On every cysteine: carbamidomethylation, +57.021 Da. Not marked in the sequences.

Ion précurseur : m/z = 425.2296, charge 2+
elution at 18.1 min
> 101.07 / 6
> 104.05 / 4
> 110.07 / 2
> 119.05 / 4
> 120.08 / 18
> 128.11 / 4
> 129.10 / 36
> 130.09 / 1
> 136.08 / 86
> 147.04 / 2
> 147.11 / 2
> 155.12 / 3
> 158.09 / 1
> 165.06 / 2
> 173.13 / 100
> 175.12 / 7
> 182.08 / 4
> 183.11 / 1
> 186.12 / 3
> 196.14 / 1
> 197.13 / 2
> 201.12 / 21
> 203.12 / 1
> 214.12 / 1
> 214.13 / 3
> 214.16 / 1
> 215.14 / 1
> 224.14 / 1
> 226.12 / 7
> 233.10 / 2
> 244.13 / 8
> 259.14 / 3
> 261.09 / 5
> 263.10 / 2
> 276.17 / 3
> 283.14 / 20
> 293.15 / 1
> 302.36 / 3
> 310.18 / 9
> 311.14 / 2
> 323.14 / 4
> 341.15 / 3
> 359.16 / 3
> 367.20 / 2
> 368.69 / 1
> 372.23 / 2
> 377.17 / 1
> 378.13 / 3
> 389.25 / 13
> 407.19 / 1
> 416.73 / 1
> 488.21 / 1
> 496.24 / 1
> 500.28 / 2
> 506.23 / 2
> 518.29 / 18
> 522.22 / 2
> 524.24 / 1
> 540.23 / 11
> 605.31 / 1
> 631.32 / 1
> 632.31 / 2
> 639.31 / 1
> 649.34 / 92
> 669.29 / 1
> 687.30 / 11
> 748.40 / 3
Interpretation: TVMELTR, probability 99%
Modified residues: none; Elemental formula: C35H64N10O12S; Bond coverage: 6 of 6; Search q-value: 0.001
Annotation: imm M = 104.05; y1-NH3 = 158.09; a2 = 173.13; y1 = 175.12; b2-H2O = 183.11; internal-LT-H2O = 197.13; b2 = 201.12; internal-LT = 215.14; internal-ME-CO = 233.10; y2-NH3 = 259.14; internal-ME = 261.09; y2 = 276.17; y3-NH3 = 372.23; y3 = 389.25; y4-H2O = 500.28; y4 = 518.29; y5-H2O = 631.32; y5-NH3 = 632.31; y5 = 649.34; y6 = 748.40

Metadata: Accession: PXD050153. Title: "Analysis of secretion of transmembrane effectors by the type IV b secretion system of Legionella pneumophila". The origin of the sample is Legionella pneumophila. Proteins were proteolysed with trypsin. The measurements used Q Exactive as the mass spectrometer and HCD for fragmentation.